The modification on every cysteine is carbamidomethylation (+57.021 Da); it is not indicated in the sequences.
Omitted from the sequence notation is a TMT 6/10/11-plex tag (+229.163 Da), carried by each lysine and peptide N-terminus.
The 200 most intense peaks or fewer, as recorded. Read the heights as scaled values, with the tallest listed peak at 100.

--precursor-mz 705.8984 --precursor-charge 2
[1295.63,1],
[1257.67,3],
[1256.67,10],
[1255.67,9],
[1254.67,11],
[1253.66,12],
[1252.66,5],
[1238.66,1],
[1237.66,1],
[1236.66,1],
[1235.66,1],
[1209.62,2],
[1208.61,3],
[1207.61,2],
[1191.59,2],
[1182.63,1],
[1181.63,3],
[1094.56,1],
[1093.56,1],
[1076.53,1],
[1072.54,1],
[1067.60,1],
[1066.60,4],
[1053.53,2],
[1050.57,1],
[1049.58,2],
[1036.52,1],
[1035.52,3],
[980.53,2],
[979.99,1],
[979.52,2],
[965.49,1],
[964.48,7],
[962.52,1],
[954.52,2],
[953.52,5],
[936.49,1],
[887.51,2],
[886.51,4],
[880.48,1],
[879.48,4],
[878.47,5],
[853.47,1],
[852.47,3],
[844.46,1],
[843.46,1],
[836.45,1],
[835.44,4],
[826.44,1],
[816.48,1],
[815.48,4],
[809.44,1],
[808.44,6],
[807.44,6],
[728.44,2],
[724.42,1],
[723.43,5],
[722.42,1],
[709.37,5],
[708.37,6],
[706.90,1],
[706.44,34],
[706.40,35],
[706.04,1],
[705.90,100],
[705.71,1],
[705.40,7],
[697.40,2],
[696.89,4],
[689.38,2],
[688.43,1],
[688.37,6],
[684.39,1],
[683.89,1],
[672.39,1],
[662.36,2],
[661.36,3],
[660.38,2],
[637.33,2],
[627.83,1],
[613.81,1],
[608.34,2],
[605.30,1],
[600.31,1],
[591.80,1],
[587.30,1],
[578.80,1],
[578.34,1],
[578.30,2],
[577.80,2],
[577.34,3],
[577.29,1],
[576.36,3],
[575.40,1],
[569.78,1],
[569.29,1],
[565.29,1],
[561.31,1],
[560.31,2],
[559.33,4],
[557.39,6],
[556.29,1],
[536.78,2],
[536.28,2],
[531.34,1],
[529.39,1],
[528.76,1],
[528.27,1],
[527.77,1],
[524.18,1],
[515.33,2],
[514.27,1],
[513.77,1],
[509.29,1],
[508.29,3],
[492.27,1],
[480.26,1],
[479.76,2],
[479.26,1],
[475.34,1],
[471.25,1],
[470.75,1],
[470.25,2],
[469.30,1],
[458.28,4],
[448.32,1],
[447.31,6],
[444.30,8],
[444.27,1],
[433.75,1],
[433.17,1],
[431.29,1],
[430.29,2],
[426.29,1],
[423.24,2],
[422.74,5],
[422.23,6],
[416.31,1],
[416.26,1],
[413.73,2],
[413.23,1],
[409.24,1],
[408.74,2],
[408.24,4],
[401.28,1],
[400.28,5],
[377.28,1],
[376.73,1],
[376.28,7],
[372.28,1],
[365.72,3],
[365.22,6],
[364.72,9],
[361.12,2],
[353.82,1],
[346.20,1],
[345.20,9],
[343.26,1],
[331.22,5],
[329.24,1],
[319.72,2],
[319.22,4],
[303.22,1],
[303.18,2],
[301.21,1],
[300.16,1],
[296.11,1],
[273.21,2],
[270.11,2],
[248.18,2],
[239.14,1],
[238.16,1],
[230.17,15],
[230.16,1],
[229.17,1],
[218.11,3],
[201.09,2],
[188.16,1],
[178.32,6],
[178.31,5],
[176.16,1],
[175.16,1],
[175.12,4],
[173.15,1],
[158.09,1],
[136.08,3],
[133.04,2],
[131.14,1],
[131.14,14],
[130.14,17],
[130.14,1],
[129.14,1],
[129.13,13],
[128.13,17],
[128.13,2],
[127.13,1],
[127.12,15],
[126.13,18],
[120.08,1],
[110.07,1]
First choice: DLTEFEAK
Posterior probability: 99%
Modifications: only the fixed ones
Molecular formula: C58[13C]8H105N11[15N]2O20
Theoretical neutral mass: 1409.7808 Da
Precursor mass error: +1.0 ppm
Matched intensity: 49%
From protein: Prefoldin subunit 2 (PFD2, Q9LJ98)
Protein's organism: Arabidopsis thaliana
Precursor neutral mass: 1409.782 Da
Marked peaks: 120.08 = immonium F; 126.13 = reporter ion; 127.12 = reporter ion; 127.13 = reporter ion; 128.13 = reporter ion; 128.13 = reporter ion; 129.13 = reporter ion; 129.14 = reporter ion; 130.14 = reporter ion; 130.14 = reporter ion; 131.14 = reporter ion; 131.14 = reporter ion; 230.17 = tag ion; 345.20 = b1; 346.20 = b1 13C; 376.28 = y1; 377.28 = y1 13C; 430.29 = a2; 431.29 = a2 13C; 447.31 = y2; 448.32 = y2 13C; 458.28 = b2; 531.34 = a3; 559.33 = b3; 576.36 = y3; 660.38 = a4; 688.37 = b4; 689.38 = b4 13C; 696.89 = prec-H2O++; 697.40 = prec-H2O++ 13C; 705.90 = prec++; 706.40 = prec++ 13C; 706.90 = prec++ 13C2; 723.43 = y4; 724.42 = y4 13C; 835.44 = b5; 836.45 = b5 13C; 852.47 = y5; 853.47 = y5 13C; 936.49 = y6-NH3; 953.52 = y6; 954.52 = y6 13C; 964.48 = b6; 965.49 = b6 13C; 1035.52 = b7; 1036.52 = b7 13C; 1049.58 = y7-NH3; 1050.57 = y7-NH3 13C; 1066.60 = y7; 1067.60 = y7 13C

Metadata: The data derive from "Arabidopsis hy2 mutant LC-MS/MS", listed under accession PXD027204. The sample was sourced from Arabidopsis thaliana. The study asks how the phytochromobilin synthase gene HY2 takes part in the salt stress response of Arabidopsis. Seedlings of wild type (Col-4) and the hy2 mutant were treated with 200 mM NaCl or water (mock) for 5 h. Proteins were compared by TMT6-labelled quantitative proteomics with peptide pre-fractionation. Sample conditions: strain: Col-4; material: seedlings; genotype: wild type; medium: half-strength Murashige and Skoog, 1% sucrose, agar; fraction: 5. enzyme=trypsin. The measurements used Orbitrap Fusion Lumos as the mass spectrometer and HCD for fragmentation.